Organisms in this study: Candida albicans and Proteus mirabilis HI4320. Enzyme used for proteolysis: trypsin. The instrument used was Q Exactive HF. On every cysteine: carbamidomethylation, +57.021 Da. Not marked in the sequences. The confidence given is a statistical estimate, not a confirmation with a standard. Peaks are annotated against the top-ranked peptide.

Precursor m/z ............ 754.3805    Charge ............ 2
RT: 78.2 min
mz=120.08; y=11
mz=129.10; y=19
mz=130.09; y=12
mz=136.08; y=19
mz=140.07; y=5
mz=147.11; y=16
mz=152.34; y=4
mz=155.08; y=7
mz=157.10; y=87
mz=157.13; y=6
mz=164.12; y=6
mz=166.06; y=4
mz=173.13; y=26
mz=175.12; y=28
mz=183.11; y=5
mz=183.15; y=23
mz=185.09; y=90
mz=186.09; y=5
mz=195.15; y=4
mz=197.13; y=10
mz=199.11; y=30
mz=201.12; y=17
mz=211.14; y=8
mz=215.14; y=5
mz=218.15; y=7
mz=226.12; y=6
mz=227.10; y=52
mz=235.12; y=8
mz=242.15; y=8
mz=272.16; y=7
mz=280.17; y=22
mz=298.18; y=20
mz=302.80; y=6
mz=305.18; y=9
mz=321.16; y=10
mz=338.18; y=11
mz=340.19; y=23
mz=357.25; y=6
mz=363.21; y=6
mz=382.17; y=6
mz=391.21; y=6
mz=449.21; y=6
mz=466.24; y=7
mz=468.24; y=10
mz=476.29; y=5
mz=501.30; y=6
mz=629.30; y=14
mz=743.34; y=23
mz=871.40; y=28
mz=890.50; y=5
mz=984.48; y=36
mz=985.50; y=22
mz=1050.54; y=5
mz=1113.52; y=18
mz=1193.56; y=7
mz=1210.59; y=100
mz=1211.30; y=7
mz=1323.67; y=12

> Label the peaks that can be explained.
175.12 (y1 +R); 338.18 (y2 +Y); 466.24 (y3 +Q); 629.30 (y4 +Y); 743.34 (y5 +N); 871.40 (y6 +Q); 984.48 (y7 +L); 1113.52 (y8 +E); 1210.59 (y9 +P); 1323.67 (y10 +L); 185.09 (b2 +SP); 298.18 (b3 +L); 321.16 (y2-NH3); 449.21 (y3-NH3); 1193.56 (y9-NH3); 280.17 (b3-H2O); 157.10 (a2); 183.15 (int PL-CO); 199.11 (int PE-CO); 211.14 (int PL); 227.10 (int PE); 242.15 (int LQ); 340.19 (int LPE); 468.24 (int PELQ); 136.08 (imm. Y)

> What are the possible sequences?
SPLPELQNYQYR
Reliability: confident

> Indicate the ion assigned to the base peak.
At m/z 1210.59 the ion is y9, which denotes the last 9 residues (PELQNYQYR), charge 1+.

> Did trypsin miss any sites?
No site was missed.

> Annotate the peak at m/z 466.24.
Assignment for m/z 466.24: y3, i.e. the last 3 residues (QYR), charge 1+.